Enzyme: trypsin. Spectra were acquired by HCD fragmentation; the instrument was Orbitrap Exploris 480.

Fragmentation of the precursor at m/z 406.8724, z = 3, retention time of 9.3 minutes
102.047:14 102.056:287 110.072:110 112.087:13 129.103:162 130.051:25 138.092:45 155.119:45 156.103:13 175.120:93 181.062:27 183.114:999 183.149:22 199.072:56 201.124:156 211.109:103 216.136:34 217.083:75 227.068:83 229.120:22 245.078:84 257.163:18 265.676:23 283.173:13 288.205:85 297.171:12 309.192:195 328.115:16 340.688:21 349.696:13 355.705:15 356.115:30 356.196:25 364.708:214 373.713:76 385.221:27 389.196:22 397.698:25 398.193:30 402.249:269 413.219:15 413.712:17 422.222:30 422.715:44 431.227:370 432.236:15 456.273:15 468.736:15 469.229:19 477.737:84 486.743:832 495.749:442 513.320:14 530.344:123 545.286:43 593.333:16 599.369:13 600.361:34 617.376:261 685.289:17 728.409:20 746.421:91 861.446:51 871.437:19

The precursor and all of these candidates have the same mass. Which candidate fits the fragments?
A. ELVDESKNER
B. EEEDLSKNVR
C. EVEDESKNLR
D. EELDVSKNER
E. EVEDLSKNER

Candidate C: EVEDESKNLR. Ion types: b and y; matched: 2 for A, 2 for B, 14 for C, 2 for D and 8 for E.

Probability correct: 99%
Annotation:
y8-H2O^2+: 486.743
y8^2+: 495.749
y7^2+: 431.227
a1: 102.056
y3: 402.249
y5: 617.376
y6-H2O^2+: 364.708
y5^2+: 309.192
a2: 201.124
y4: 530.344
b2-H2O: 211.109
y1: 175.120
y6: 746.421
y2: 288.205
internal ED: 245.078
internal ED-H2O: 227.068
y6^2+: 373.713
internal ES: 217.083
internal ES-H2O: 199.072
y7: 861.446
y7-NH3^2+: 422.715
y9^2+: 545.286
internal SK: 216.136
y7-H2O^2+: 422.222
y3-NH3: 385.221
y4^2+: 265.676
b2: 229.120
y6-H2O: 728.409
y4-NH3^2+: 257.163
y4-NH3: 513.320
y5-H2O: 599.369
imm R-NH3: 112.087